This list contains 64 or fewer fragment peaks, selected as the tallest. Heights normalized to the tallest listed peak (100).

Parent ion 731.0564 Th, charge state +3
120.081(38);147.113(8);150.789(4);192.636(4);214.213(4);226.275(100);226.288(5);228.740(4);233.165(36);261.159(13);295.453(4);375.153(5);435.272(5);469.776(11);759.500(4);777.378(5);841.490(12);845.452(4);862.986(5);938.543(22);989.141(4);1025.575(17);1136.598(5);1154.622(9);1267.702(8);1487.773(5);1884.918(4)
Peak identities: 147.11 -> y1; 841.49 -> y7; 938.54 -> y8; 469.78 -> y8(2+); 1025.58 -> y9; 1154.62 -> y10; 1267.70 -> y11; 261.16 -> b2; 777.38 -> b8; 1136.60 -> y10-H2O; 233.17 -> a2; 375.15 -> internal-ATSD; 435.27 -> internal-AIHI; 120.08 -> F immonium
Ranked matches:
* FLAATSDAFIESPPAIHIYK, probability 0.90
Elemental formula: C104H155N23O29
Source protein: Eukaryotic translation initiation factor 3 subunit I (CHLRE_03g194400v5, A8IWL4)
Organism: Chlamydomonas reinhardtii
Order not shown by the fragments: F1-L2, A3-A8, P14-Y19

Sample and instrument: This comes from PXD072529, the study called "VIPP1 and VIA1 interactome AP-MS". The study's record names Synechocystis sp. PCC 6803 and Chlamydomonas reinhardtii. Proteins were subjected to digestion with trypsin. Note that fragmentation was by HCD.